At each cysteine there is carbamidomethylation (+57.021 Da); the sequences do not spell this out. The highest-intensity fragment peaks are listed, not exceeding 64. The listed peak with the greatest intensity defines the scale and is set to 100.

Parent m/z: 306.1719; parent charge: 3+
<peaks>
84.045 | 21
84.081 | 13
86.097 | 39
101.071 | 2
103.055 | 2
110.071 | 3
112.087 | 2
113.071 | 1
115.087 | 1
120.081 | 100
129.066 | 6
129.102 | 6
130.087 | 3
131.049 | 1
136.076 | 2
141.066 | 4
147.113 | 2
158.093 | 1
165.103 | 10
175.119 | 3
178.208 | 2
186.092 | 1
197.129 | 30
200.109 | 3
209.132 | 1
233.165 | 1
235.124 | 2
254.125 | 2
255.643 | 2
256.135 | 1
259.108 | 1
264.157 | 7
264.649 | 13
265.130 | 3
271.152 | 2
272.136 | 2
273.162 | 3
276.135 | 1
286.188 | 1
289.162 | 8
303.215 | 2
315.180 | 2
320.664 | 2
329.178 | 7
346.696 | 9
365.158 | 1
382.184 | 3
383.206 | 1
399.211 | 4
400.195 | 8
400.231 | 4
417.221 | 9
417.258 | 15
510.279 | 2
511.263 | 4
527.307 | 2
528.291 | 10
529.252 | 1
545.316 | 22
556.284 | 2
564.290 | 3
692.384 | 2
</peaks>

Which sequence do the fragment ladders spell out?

Precursor (3+) at m/z 306.1719: neutral mass 915.494 Da.

With water plus a proton (19.018) as the starting point, the y ladder from the C-terminus reads:
y1 147.113: +128.095 = K
y2 303.215: +156.102 = R
y3 417.258: +114.043 = N
y4 545.316: +128.058 = Q
y5 692.384: +147.068 = F
Spacing between the final y ion and MH+: 224.12 = an unassigned stretch

These singly charged ions give only part of the sequence: <gap 224.12>FQNRK.

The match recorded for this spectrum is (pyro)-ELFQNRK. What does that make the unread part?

(pyro)-EL weighs 224.116, for the gap of 224.12.
The whole peptide comes to 915.493 Da, against 915.494 measured.

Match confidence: 99%
Explained peaks: imm. F = 120.081; imm. L/I = 86.097; a2 = 197.129; y4 = 545.316; a1 = 84.045; y3 = 417.258; imm. K-NH3 = 84.081; y4-NH3++ = 264.649; y4-NH3 = 528.291; y5++ = 346.696; y1-H2O = 129.102; y3-NH3 = 400.231; int. QNR = 399.211; y1-NH3 = 130.087; y4++ = 273.162; imm. R-NH3 = 112.087; y2 = 303.215; y1 = 147.113; y4-H2O = 527.307; imm. Q = 101.071; y5 = 692.384; int. NR = 271.152; int. FQ = 276.135; y3++ = 209.132; y2-NH3 = 286.188